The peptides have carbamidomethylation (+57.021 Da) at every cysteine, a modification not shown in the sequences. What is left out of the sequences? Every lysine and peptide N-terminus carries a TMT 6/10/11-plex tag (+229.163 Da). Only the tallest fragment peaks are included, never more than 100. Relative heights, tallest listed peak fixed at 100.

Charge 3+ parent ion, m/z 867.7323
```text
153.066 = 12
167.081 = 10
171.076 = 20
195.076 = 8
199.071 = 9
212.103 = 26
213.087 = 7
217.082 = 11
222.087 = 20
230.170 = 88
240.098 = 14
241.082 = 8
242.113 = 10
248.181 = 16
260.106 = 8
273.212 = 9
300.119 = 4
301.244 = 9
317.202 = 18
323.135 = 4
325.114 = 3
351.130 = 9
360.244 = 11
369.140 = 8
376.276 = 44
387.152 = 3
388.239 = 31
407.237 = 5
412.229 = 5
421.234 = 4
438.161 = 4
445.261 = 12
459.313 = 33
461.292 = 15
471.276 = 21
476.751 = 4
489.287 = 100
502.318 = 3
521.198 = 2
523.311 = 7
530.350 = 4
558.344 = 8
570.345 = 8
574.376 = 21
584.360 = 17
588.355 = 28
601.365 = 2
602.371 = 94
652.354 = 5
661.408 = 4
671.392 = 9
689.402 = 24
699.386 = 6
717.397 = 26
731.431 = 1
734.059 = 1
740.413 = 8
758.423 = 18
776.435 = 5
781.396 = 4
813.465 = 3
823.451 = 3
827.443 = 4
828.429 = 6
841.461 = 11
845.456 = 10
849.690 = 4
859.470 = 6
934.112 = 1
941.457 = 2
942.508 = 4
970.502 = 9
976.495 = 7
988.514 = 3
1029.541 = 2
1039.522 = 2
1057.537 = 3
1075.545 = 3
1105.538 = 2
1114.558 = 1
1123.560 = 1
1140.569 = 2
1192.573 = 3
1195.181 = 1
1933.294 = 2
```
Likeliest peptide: SATLSST(ph)ESTASEMQEEM(ox)K
Assignment confidence: 35%
Other possibilities: SATLSSTES(ph)TASEMQEEM(ox)K, 25%; SATLSSTESTAS(ph)EMQEEM(ox)K, 20%; SATLSSTEST(ph)ASEMQEEM(ox)K, 10%
Protein match: A-kinase anchor protein 12 (AKAP12, Q02952)
Location: 640-658
Taxon: Homo sapiens
Observed mass: 2600.175 Da
What each peak is (top candidate): 376.276: y_1, 523.311: y_2, 652.354: y_3, 781.396: y_4, 317.202: b_1, 388.239: b_2, 489.287: b_3, 602.371: b_4, 689.402: b_5, 776.435: b_6, 459.313: y_2-CH4SO, 588.355: y_3-CH4SO, 717.397: y_4-CH4SO, 845.456: y_5-CH4SO, 976.495: y_6-CH4SO, 1105.538: y_7-CH4SO, 1192.573: y_8-CH4SO, 471.276: b_3-H2O, 584.360: b_4-H2O, 671.392: b_5-H2O, 758.423: b_6-H2O, 859.470: b_7-H3PO4, 988.514: b_8-H3PO4, 1075.545: b_9-H3PO4, 360.244: a_2, 461.292: a_3, 574.376: a_4, 661.408: a_5, 199.071: ES-H2O internal, 217.082: ES internal, 260.106: MQ internal, 369.140: QEE-H2O internal, 387.152: QEE internal, 230.170: whole tag

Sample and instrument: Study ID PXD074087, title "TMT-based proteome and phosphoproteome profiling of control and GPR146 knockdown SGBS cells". Sampled organism(s): Homo sapiens. The study asks how the orphan receptor GPR146 shapes protein abundance and phosphorylation signalling in human SGBS preadipocytes. Control and GPR146 knockdown cells (three replicates each) were multiplexed with TMT6plex and analysed as total proteome input and as TiO2-enriched phosphopeptides, each fractionated by high-pH reversed phase. Sample conditions: strain: SGBS; material: preadipocyte cells; extract: TiO2-enriched phosphopeptides; multiplexed conditions: control and GPR146 knockdown, 3 replicates each. Digestion enzyme: trypsin. Instrument: Orbitrap Fusion Lumos (fragmentation by HCD).